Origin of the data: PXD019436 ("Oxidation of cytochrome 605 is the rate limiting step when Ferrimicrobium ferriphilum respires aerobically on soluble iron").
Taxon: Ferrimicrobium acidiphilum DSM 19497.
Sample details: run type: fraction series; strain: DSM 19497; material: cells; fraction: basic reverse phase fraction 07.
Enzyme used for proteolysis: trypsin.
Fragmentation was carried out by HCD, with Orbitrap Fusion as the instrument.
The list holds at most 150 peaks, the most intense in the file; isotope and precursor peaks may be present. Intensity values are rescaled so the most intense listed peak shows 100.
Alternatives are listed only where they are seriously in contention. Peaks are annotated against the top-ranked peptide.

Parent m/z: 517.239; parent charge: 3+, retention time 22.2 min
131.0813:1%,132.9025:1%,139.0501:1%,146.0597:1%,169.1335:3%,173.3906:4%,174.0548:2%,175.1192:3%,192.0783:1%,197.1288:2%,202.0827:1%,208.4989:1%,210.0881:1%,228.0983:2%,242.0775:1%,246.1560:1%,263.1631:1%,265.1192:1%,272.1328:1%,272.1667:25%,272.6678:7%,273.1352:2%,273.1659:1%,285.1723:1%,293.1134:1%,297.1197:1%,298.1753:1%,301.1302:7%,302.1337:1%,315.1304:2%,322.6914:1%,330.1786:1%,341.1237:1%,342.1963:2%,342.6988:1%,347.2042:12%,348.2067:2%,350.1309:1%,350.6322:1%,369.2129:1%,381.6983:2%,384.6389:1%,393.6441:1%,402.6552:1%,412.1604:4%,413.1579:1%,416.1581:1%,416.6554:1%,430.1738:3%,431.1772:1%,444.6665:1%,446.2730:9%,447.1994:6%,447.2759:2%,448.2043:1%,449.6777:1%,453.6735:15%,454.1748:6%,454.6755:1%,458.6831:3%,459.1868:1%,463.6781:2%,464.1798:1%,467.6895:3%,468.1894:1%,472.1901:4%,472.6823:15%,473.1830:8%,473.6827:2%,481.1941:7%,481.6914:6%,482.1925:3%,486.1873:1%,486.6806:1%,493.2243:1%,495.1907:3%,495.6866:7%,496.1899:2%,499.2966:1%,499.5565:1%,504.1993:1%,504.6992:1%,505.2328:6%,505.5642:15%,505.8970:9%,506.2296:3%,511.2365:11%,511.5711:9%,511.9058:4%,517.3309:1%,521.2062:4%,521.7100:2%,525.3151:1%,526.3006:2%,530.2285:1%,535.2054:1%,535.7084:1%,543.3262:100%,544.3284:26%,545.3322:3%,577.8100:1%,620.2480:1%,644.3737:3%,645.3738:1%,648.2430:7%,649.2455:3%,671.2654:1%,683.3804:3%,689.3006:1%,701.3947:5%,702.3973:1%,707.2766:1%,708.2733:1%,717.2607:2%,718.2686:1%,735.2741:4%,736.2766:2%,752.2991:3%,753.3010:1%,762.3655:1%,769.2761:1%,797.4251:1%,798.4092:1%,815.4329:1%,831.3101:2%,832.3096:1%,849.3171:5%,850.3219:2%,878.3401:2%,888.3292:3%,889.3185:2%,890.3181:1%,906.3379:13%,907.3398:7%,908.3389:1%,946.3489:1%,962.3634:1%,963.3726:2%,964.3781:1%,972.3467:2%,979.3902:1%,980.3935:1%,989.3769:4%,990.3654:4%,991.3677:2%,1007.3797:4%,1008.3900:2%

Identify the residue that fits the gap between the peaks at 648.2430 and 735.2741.
The observed gap, 87.0311, agrees with the residue mass of serine (S), 87.0320.

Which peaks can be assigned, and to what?
175.1192 -> y1, 246.1560 -> y2, 347.2042 -> y3, 446.2730 -> y4, 543.3262 -> y5, 272.1667 -> y5++, 644.3737 -> y6, 322.6914 -> y6++, 701.3947 -> y7, 815.4329 -> y8, 301.1302 -> b2, 430.1738 -> b3, 648.2430 -> b4, 735.2741 -> b5, 849.3171 -> b6, 906.3379 -> b7, 453.6735 -> b7++, 1007.3797 -> b8, 504.1993 -> b8++, 330.1786 -> y3-NH3, 525.3151 -> y5-H2O, 526.3006 -> y5-NH3, 263.1631 -> y5-H2O++, 683.3804 -> y7-H2O, 342.1963 -> y7-H2O++, 797.4251 -> y8-H2O, 798.4092 -> y8-NH3, 412.1604 -> b3-H2O, 717.2607 -> b5-H2O, 831.3101 -> b6-H2O, 416.1581 -> b6-H2O++, 888.3292 -> b7-H2O, 889.3185 -> b7-NH3, 444.6665 -> b7-H2O++, 989.3769 -> b8-H2O, 990.3654 -> b8-NH3, 495.1907 -> b8-H2O++, 495.6866 -> b8-NH3++, 273.1352 -> a2, 620.2480 -> a4, 707.2766 -> a5, 878.3401 -> a7, 979.3902 -> a8, 511.2365 -> p-H2O+++, 169.1335 -> internal PV-CO, 197.1288 -> internal PV, 202.0827 -> internal SN, 265.1192 -> internal YE-CO, 293.1134 -> internal YE, 298.1753 -> internal TPV, 369.2129 -> internal PVTA, 272.6678 -> y5++ isotope, 302.1337 -> b2 isotope, 342.6988 -> y7-H2O++ isotope, 348.2067 -> y3 isotope, 431.1772 -> b3 isotope, 447.2759 -> y4 isotope, 454.1748 -> b7++ isotope, 454.6755 -> b7++ 2nd isotope, 496.1899 -> b8-NH3++ isotope, 504.6992 -> b8++ isotope, 511.5711 -> p-H2O+++ isotope, 511.9058 -> p-H2O+++ 2nd isotope, 544.3284 -> y5 isotope, 545.3322 -> y5 2nd isotope, 645.3738 -> y6 isotope, 649.2455 -> b4 isotope, 702.3973 -> y7 isotope, 708.2733 -> a5 isotope, 718.2686 -> b5-H2O isotope, 736.2766 -> b5 isotope, 832.3096 -> b6-H2O isotope, 850.3219 -> b6 isotope, 890.3181 -> b7-NH3 isotope, 907.3398 -> b7 isotope, 908.3389 -> b7 2nd isotope, 980.3935 -> a8 isotope, 991.3677 -> b8-NH3 isotope, 1008.3900 -> b8 isotope

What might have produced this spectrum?
HYEW(diox)SNGTPVTAR
Match probability: 90%
Close rivals: none